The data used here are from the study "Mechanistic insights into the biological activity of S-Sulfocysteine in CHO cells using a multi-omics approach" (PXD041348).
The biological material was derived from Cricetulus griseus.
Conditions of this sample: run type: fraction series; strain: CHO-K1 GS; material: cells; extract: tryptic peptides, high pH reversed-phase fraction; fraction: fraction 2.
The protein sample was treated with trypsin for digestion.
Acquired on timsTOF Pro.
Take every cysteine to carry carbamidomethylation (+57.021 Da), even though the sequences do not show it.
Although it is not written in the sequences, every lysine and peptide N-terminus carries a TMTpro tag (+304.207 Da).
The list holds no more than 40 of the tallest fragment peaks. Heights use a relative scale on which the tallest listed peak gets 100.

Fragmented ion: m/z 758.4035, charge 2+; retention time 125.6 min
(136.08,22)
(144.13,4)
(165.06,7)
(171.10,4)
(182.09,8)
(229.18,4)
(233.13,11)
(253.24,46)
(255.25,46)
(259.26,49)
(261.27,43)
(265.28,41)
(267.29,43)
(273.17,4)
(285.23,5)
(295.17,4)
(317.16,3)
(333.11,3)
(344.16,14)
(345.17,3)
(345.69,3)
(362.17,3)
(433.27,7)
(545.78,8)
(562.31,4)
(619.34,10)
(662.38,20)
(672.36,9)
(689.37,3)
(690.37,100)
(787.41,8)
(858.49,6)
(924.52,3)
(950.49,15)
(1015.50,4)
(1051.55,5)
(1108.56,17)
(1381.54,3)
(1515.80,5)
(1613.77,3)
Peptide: QEGAPYTGILY, almost certain
Calculated monoisotopic mass: 1514.7941 Da
Error: -1.1 ppm
Backbone bonds with an ion: 9 of 10
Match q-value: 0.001
Protein: Trifunctional purine biosynthetic protein adenosine-3 (Gart, G3GT56)
Protein positions: 264-274
Species: Cricetulus griseus
Measured neutral mass: 1514.792 Da
Residues the ladder does not order: L10-Y11
Fragment annotation: 295.17 y2+, 433.27 b1+, 562.31 b2+, 619.34 b3+, 690.37 b4+, 787.41 b5+, 950.49 b6+, 1051.55 b7+, 1108.56 b8+, 672.36 b4-H2O+, 662.38 a4+, 1515.80 precursor+, 344.16 int. PYT-H2O, 362.17 int. PYT, 136.08 immonium Y